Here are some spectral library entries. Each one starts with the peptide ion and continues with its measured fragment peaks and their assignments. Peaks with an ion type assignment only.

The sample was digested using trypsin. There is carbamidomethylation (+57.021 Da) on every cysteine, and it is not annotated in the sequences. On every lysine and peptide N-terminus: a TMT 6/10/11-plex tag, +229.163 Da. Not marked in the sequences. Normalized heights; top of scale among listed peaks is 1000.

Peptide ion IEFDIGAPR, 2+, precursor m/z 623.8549
- 112.086  30 imm(R-NH3)
- 120.081  18 imm(F)
- 157.108  49 y(1)-H2O+
- 158.091  228 y(1)-NH3+
- 169.095  18 AP internal
- 171.111  53 IG internal
- 175.118  380 y(1)+
- 201.122  25 DI-CO internal
- 229.117  16 DI internal
- 230.169  1000 cleaved tag
- 255.144  984 y(2)-NH3+
- 263.102  33 FD internal
- 272.171  206 y(2)+
- 315.258  83 a(1)+
- 326.181  33 y(3)-NH3+
- 343.254  86 b(1)+
- 400.228  28 y(4)+
- 472.295  88 b(2)+
- 496.284  20 y(5)-NH3+
- 513.313  499 y(5)+
- 591.371  20 a(3)+
- 614.847  32 precursor-H2O++
- 619.364  42 b(3)+
- 628.339  28 y(6)+
- 734.390  656 b(4)+
- 775.407  104 y(7)+
- 847.475  68 b(5)+
- 947.536  55 a(7)+
- 975.534  214 b(7)+
Reliability: 0.99

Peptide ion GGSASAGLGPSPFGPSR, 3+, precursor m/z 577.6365
- 112.087  183 imm(R-NH3)
- 120.081  483 imm(F)
- 158.092  168 y(1)-NH3+
- 230.170  152 cleaved tag
- 302.150  117 PFG internal
- 416.230  229 y(4)+
- 502.284  127 b(4)+
- 571.298  196 b(5)-H2O+
- 589.312  201 b(5)+
- 660.348  777 b(6)+
- 717.372  1000 b(7)+
- 729.370  107 y(7)-H2O+
- 747.373  337 y(7)+
- 802.457  144 a(8)+
- 830.454  216 b(8)+
- 844.426  182 y(8)+
- 887.478  117 b(9)+
- 901.452  368 y(9)+
Reliability: 0.99